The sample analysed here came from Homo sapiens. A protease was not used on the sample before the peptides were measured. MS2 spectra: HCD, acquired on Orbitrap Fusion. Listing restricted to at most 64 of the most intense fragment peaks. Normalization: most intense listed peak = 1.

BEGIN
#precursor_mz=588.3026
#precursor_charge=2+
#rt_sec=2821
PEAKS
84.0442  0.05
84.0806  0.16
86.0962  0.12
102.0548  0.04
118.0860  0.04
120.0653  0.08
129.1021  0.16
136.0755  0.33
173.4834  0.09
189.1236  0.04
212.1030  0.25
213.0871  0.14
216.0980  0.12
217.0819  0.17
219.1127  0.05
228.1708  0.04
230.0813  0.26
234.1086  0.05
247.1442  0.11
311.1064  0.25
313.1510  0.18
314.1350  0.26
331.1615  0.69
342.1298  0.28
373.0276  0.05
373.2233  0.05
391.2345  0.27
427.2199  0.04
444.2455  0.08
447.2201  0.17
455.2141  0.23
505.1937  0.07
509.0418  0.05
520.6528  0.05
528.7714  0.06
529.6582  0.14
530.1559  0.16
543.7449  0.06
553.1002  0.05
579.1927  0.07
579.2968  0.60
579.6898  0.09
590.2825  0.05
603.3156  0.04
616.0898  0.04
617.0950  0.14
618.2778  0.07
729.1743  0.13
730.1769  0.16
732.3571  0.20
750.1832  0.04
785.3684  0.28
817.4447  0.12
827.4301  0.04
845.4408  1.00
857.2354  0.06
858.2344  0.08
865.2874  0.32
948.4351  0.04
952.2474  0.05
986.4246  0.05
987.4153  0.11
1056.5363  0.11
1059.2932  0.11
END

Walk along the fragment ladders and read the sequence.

Precursor: m/z 588.3026; charge: 2+; neutral mass: 1174.591 Da.

y ladder as read from the C-terminus, with water plus a proton (19.018) as the base:
y1 120.0653: +101.0475 = T
y2 234.1086: +114.0433 = N
y3 331.1615: +97.0529 = P
y4 444.2455: +113.0840 = L/I
y 785.3684: +341.1229 = residues not identified by this step
y 948.4351: +163.0667 = Y
Going from the last y ion to the whole peptide (MH+): 227.16 = a gap consistent with K + V

b series, read from the N-terminus, starting from a proton (1.007):
b2 228.1708: +227.1635 = a gap consistent with K + V
b3 391.2345: +163.0637 = Y
b5 603.3156: +212.0811 = a gap consistent with D + P
b6 732.3571: +129.0415 = E
b7 845.4408: +113.0837 = L/I
b9 1056.5363: +211.0955 = a gap consistent with N + P
Subtracting water and the last b ion from MH+: 101.05 = T

Combined: [227.1635 Da]Y[212.0811 Da]ELPNT. These steps give only the mass of each gap. L stands for leucine or isoleucine, which have the same mass.

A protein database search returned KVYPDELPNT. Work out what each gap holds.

- KV: calculated 227.163, observed 227.1635
- PD: calculated 212.080, observed 212.0811
The peptide's calculated mass is 1174.587 Da.

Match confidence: confident, 99%
Ion assignments: b7 845.4408; y3 331.1615; p-H2O++ 579.2968; Imm-Y 136.0755; int PDE 342.1298; y7 785.3684; b3 391.2345; y3-NH3 314.1350; int PN 212.1030; int PDEL 455.2141; b6 732.3571; y3-H2O 313.1510; y2-NH3 217.0819; Imm-K-NH3 84.0806; int PD 213.0871; Imm-L/I 86.0962; a7 817.4447; y2-H2O 216.0980; b9 1056.5363; y4 444.2455; y1 120.0653; int YPDE 505.1937; b9++ 528.7714; y2 234.1086; Imm-E-H2O 84.0442; b3-H2O 373.2233; y4-NH3 427.2199; b7-H2O 827.4301; y8 948.4351; b2 228.1708; y1-H2O 102.0548; b5 603.3156